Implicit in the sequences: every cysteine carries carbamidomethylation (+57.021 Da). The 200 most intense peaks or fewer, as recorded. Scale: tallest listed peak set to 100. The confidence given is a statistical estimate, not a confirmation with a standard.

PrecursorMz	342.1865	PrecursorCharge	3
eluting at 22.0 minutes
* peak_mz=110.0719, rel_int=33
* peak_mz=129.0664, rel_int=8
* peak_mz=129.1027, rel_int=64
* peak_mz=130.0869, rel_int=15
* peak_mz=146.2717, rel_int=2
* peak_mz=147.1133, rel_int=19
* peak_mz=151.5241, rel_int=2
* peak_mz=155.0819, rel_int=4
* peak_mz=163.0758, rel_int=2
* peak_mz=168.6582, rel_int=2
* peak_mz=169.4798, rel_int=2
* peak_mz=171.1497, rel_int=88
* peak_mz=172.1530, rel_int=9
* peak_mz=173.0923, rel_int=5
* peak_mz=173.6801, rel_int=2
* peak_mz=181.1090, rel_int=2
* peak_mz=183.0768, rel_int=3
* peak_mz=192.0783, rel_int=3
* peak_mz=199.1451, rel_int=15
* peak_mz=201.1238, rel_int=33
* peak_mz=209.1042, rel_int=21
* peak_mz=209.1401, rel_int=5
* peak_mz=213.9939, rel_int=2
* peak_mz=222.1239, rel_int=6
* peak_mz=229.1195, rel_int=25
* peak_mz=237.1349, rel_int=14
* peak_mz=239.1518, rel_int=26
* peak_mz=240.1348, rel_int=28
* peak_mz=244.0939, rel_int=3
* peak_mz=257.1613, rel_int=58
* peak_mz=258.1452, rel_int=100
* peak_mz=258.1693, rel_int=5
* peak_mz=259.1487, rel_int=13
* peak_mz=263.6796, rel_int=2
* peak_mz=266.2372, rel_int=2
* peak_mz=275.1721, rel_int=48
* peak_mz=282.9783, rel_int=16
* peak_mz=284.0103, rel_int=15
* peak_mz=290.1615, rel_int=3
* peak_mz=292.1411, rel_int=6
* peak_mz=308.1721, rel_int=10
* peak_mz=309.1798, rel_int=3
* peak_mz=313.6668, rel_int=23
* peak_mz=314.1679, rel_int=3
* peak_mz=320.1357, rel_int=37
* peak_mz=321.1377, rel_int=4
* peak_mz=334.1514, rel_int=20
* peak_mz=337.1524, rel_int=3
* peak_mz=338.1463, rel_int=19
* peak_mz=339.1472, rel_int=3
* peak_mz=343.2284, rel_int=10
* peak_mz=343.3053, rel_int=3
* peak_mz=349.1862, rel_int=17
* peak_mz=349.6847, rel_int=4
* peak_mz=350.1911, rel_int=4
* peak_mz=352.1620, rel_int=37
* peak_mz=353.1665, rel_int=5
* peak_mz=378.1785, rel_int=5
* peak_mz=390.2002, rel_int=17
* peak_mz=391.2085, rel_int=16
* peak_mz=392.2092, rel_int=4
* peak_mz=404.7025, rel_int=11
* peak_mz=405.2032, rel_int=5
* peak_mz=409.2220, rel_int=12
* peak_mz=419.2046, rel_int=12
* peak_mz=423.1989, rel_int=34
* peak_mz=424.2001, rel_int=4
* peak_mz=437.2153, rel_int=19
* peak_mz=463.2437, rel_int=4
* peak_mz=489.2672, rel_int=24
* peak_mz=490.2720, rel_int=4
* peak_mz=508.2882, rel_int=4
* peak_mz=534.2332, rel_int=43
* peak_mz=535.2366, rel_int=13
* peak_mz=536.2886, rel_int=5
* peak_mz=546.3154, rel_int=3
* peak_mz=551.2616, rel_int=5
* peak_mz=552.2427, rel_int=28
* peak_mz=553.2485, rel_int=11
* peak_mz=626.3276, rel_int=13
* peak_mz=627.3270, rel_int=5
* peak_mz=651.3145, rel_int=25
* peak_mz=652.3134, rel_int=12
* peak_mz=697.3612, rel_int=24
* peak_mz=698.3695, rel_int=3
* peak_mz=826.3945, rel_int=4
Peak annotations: y(1) = 147.1133; y(2) = 275.1721; y(3) = 390.2002; y(4) = 489.2672; y(5) = 626.3276; y(5)^2 = 313.6668; y(6) = 697.3612; y(6)^2 = 349.1862; y(8)^2 = 463.2437; b(2) = 199.1451; b(5) = 536.2886; y(1)-18 = 129.1027; y(1)-17 = 130.0869; y(2)-18 = 257.1613; y(2)-17 = 258.1452; y(7)-18^2 = 404.7025; b(6)-18^2 = 309.1798; a(2) = 171.1497; a(5) = 508.2882; internal AHV = 308.1721; internal EAH-18 = 320.1357; internal EAH = 338.1463; internal HVD = 352.1620; internal AHVD = 423.1989; internal VEAH = 437.2153; imm(H) = 110.0719; a(2) 13C = 172.1530; y(2)-17 13C = 259.1487; y(5)^2 13C = 314.1679; internal EAH-18 13C = 321.1377; internal EAH 13C = 339.1472; y(6)^2 13C = 349.6847; internal HVD 13C = 353.1665; y(7)-18^2 13C = 405.2032; internal AHVD 13C = 424.2001; y(4) 13C = 490.2720; y(5) 13C = 627.3270; y(6) 13C = 698.3695
What it could be:
  VVEAHVDQK | firm
PTMs: none
Precursor mass error: +2.7 ppm
Intensity explained: 63%
From protein: Glutamine amidotransferase-like class 1 domain-containing protein 3, mitochondrial (GATD3, P0DPI2)
Protein positions: 225-233
Residues the ladder does not order: none

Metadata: The origin of the sample is Homo sapiens. Fragmentation = HCD.